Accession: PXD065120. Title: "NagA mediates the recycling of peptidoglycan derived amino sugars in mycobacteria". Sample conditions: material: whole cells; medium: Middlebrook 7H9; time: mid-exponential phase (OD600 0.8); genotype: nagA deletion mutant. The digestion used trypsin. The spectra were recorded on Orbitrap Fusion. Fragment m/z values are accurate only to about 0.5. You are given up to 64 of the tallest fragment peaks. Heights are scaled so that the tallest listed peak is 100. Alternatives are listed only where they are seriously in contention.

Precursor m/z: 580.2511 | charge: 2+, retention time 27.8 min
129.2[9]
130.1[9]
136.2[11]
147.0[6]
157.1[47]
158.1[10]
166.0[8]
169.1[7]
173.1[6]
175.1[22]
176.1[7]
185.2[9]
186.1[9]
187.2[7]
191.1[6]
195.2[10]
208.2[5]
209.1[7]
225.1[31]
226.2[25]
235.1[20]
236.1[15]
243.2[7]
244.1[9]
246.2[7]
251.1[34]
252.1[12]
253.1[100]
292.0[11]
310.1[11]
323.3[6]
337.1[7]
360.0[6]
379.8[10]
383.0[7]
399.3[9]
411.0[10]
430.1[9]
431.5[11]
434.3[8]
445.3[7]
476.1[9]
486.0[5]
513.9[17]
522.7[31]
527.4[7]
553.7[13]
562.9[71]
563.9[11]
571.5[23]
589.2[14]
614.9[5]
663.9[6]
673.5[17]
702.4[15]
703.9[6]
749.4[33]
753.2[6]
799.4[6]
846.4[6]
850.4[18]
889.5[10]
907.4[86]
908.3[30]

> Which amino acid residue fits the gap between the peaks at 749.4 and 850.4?
A difference of 101.0 is observed; it matches threonine (T), residue mass 101.0.

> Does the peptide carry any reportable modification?
Nope.

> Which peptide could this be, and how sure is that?
DHGTWEQMR [firm]

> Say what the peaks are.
[(253.1, "b2"), (907.4, "y7"), (157.1, "y1-H2O"), (749.4, "y5"), (522.7, "y8(2+)"), (225.1, "a2"), (908.3, "y7 isotope"), (571.5, "p-H2O(2+)"), (175.1, "y1"), (235.1, "b2-H2O"), (850.4, "y6"), (292.0, "b3-H2O"), (310.1, "b3"), (434.3, "y3")]